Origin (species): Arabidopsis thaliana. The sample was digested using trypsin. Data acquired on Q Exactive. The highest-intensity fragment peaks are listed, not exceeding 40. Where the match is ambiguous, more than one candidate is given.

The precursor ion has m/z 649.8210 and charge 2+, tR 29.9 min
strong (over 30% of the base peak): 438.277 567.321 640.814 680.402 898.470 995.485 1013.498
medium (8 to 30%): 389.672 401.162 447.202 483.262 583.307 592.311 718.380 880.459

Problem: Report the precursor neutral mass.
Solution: 1297.627 Da, found by subtracting 1.00728 from the m/z and multiplying the difference by 2.

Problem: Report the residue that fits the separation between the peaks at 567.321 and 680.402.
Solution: The distance between the peaks is 113.081, which fits the residue mass of leucine or isoleucine (L/I), 113.084.

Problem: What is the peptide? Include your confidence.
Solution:
  DGIDW(+31.99)LEYKK (prob. 90%)

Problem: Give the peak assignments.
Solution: 1013.50 = y7, 680.40 = y5, 995.49 = y7-H2O, 640.81 = precursor-H2O++, 898.47 = y6, 567.32 = y4, 438.28 = y3, 880.46 = y6-H2O, 592.31 = y9++, 401.16 = b4, 583.31 = y9-H2O++

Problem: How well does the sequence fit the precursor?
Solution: From the calculated m/z, 649.8168, an error of +6.5 ppm follows.

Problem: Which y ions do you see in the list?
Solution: y3, y4, y5, y6, y7 and y9.